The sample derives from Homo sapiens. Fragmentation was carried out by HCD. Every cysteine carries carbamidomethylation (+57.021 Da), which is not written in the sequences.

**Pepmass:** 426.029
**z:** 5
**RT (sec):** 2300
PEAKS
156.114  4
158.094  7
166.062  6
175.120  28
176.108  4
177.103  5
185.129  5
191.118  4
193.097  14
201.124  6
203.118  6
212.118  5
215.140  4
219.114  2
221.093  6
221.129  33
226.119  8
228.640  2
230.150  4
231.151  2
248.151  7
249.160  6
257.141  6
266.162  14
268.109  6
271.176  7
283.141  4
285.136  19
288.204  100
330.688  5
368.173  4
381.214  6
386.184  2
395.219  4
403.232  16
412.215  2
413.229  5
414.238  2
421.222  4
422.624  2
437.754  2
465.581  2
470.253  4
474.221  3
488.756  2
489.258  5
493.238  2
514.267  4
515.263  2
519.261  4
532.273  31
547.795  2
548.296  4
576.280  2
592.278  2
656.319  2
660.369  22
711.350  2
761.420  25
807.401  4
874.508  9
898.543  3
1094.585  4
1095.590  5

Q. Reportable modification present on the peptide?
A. No, none to report.

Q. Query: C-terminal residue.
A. R, that is, arginine.

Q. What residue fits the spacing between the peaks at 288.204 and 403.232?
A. Difference 115.028, in line with aspartate (D) (residue mass 115.027).

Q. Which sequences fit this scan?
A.
- TFHKFAGDKGYLTKEDLR, 99%

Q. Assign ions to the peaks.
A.
  175.120 y1
  288.204 y2
  403.232 y3
  532.273 y4
  660.369 y5
  330.688 y5^2+
  761.420 y6
  381.214 y6^2+
  874.508 y7
  437.754 y7^2+
  1094.585 y9
  547.795 y9^2+
  465.581 y12^3+
  489.258 y13^3+
  386.184 b3
  158.094 y1-17
  271.176 y2-17
  514.267 y4-18
  368.173 b3-18
  221.129 a2
  422.624 parent-17^5+
  191.118 internal-FA-28
  193.097 internal-GY-28
  215.140 internal-LT
  219.114 internal-FA
  221.093 internal-GY
  230.150 internal-TK
  257.141 internal-FH-28
  266.162 internal-HK
  285.136 internal-FH
  413.229 internal-FHK
  474.221 internal-TKED
  1095.590 y9 isotope